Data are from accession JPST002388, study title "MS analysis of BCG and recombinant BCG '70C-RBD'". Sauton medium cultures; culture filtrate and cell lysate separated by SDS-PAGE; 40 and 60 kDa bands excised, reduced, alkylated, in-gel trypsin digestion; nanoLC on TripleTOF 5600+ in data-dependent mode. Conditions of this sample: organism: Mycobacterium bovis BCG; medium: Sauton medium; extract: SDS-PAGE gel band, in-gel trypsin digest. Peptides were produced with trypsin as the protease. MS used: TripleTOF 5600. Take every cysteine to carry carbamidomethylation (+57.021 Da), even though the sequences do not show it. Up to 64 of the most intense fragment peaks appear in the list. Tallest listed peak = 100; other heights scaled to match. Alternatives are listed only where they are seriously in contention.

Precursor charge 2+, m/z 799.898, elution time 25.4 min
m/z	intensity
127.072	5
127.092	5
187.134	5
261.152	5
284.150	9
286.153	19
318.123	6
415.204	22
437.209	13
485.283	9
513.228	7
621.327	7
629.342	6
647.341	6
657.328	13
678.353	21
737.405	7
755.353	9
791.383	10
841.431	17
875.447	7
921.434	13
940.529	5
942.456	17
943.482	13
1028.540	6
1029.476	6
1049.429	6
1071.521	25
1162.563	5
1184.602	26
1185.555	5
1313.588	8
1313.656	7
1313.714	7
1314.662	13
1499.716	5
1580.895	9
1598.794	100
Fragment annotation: b2 at 286.153 | b3 at 415.204 | y3 at 437.209 | y5 at 621.327 | b5 at 657.328 | y6 at 678.353 | p-NH3++ at 791.383 | y7 at 841.431 | b7 at 921.434 | y8 at 942.456 | y9 at 1071.521 | b10 at 1162.563 | y10 at 1184.602 | y11 at 1313.656 | y12 at 1499.716
Plausible peptides:
- VWELETYGALFDR (0.99)
Mods: none
Calculated mass: 1597.7777 Da
Intensity explained: 45%
Bond coverage: 9 of 12
Observed mass: 1597.781 Da